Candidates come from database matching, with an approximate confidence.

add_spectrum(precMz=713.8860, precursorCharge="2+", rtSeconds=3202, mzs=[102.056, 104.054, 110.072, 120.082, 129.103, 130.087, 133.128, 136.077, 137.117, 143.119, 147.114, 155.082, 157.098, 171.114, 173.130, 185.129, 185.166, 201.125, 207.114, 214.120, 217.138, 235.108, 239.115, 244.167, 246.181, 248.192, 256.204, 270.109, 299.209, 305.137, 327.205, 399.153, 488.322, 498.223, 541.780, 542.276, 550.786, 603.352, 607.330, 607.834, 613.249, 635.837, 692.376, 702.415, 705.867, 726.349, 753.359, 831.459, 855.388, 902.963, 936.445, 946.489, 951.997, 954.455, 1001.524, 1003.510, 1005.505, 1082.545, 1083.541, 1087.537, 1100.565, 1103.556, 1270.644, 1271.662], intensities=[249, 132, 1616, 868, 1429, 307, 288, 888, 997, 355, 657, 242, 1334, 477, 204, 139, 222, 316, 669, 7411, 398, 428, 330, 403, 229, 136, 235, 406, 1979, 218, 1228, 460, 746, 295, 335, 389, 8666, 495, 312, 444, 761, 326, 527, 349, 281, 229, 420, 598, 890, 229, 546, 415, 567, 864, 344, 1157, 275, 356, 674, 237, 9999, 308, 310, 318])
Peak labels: 147.114 (y1), 246.181 (y2), 488.322 (y4), 603.352 (y5), 702.415 (y6), 831.459 (y7), 946.489 (y8), 1003.510 (y9), 1100.565 (y10), 550.786 (y10++), 607.330 (y11++), 635.837 (y12++), 157.098 (b1), 214.120 (b2), 327.205 (b3), 130.087 (y1-NH3), 1082.545 (y10-H2O), 1083.541 (y10-NH3), 541.780 (y10-H2O++), 542.276 (y10-NH3++), 129.103 (a1), 299.209 (a3), 143.119 (internal GL-CO), 155.082 (internal PG), 171.114 (internal GL), 270.109 (internal PGD), 399.153 (internal PGDE), 498.223 (internal PGDEV), 613.249 (internal PGDEVD), 102.056 (E immonium), 607.834 (y11++ iso1)
Peptide: [Carbamyl]-LGLPGDEVDNKVK
How sure: 0.99
Modified residues: carbamylation on the N-terminus | Calculated monoisotopic mass: 1425.7464 Da | Observed mass: 1425.757 Da | Order taken from the database: N10-K11

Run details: Derived from Homo sapiens. The sample: extract: whole proteome; method: triplex SILAC (light/medium/heavy), basic reversed-phase fractionation, Q Exactive; silac mix: light DMSO, medium lenalidomide 1 uM, heavy lenalidomide 10 uM; fraction: 17. Enzyme: trypsin. The technique used to fragment the peptides was HCD.